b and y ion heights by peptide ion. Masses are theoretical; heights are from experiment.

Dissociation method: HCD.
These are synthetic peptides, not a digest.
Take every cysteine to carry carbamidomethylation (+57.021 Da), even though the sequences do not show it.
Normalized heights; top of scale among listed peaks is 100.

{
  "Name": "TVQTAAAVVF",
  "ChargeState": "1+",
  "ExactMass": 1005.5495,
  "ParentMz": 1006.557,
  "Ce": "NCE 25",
  "masses": [201.123, 265.155, 329.182, 430.230, 501.267, 572.304, 643.341, 678.382, 742.409, 806.441, 841.478],
  "heights": [3, 2, 13, 8, 18, 37, 100, 1, 84, 3, 20],
  "ion": ["b2", "y2", "b3", "b4", "b5", "b6", "b7", "y7", "b8", "y8", "b9"]
}

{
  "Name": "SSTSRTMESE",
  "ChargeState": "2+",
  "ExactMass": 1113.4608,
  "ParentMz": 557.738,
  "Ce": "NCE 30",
  "masses": [148.060, 175.071, 235.092, 519.252, 620.300, 751.340, 752.324, 839.356, 880.383, 940.404, 967.415],
  "heights": [63, 27, 100, 8, 12, 33, 12, 31, 95, 47, 25],
  "ion": ["y1", "b2", "y2", "b5", "b6", "b7", "y6", "y7", "b8", "y8", "b9"]
}

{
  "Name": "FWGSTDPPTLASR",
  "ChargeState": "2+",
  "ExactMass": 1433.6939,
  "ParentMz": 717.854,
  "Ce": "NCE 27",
  "masses": [175.119, 262.151, 333.188, 334.155, 371.216, 391.176, 446.272, 478.208, 579.256, 644.373, 694.283, 741.425, 856.452, 957.500, 1044.532, 1101.553],
  "heights": [1, 2, 3, 33, 5, 10, 2, 4, 1, 4, 10, 100, 12, 11, 8, 53],
  "ion": ["y1", "y2", "y3", "b2", "y7(2+)", "b3", "y4", "b4", "b5", "y6", "b6", "y7", "y8", "y9", "y10", "y11"]
}

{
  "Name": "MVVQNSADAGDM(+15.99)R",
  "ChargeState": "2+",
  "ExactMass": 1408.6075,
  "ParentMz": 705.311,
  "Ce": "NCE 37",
  "masses": [175.119, 231.116, 322.154, 330.185, 437.181, 458.243, 494.203, 565.240, 572.286, 680.267, 751.304, 838.336, 952.379, 1080.438, 1179.506],
  "heights": [15, 100, 46, 12, 2, 1, 11, 33, 1, 17, 11, 15, 22, 10, 5],
  "ion": ["y1", "b2", "y2", "b3", "y3", "b4", "y4", "y5", "b5", "y6", "y7", "y8", "y9", "y10", "y11"]
}

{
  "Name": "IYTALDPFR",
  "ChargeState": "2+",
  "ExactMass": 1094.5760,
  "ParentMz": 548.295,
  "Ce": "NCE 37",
  "masses": [175.119, 277.155, 378.202, 419.240, 534.267, 647.351, 718.388, 819.436, 982.499],
  "heights": [13, 9, 2, 100, 6, 11, 13, 39, 9],
  "ion": ["y1", "b2", "b3", "y3", "y4", "y5", "y6", "y7", "y8"]
}

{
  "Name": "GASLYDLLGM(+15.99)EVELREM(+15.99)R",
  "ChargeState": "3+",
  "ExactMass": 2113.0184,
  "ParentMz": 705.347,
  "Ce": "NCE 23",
  "masses": [129.066, 216.098, 329.182, 425.216, 492.245, 539.271, 607.272, 612.789, 641.300, 697.842, 720.356, 754.384, 811.897, 833.440, 893.429, 949.971, 993.487],
  "heights": [3, 10, 8, 2, 7, 2, 3, 3, 55, 31, 6, 18, 59, 6, 100, 12, 12],
  "ion": ["b2", "b3", "b4", "y6(2+)", "b5", "y8(2+)", "b6", "y9(2+)", "y10(2+)", "y11(2+)", "b7", "y12(2+)", "y13(2+)", "b8", "y14(2+)", "y15(2+)", "y16(2+)"]
}